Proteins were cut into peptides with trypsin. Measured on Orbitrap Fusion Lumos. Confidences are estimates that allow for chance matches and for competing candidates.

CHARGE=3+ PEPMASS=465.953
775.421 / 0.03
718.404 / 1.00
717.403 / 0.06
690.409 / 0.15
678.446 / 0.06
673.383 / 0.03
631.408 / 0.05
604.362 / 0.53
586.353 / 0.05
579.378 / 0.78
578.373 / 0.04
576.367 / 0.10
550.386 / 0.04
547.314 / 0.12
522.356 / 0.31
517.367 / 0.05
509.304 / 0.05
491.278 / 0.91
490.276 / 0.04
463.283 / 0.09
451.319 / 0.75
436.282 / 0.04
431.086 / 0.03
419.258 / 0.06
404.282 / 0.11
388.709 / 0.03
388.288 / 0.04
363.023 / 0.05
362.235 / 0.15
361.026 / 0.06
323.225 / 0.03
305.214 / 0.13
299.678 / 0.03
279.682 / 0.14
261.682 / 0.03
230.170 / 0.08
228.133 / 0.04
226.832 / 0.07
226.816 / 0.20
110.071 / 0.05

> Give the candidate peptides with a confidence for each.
{"(+304.21)-GEINVGAK(+304.21)": "almost certain, 99%"}

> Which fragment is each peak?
{"int(IN)": 228.13, "y2++": 261.68, "whole tag": 305.21, "b1": 362.24, "y1": 451.32, "a2": 463.28, "b2": 491.28, "y2": 522.36, "a3": 576.37, "y3": 579.38, "b3-H2O": 586.35, "b3": 604.36, "y4": 678.45, "a4": 690.41, "b4": 718.40}

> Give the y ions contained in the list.
y1, y2, y3 and y4.

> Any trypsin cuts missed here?
No missed cleavages.

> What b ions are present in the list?
b1, b2, b3 and b4.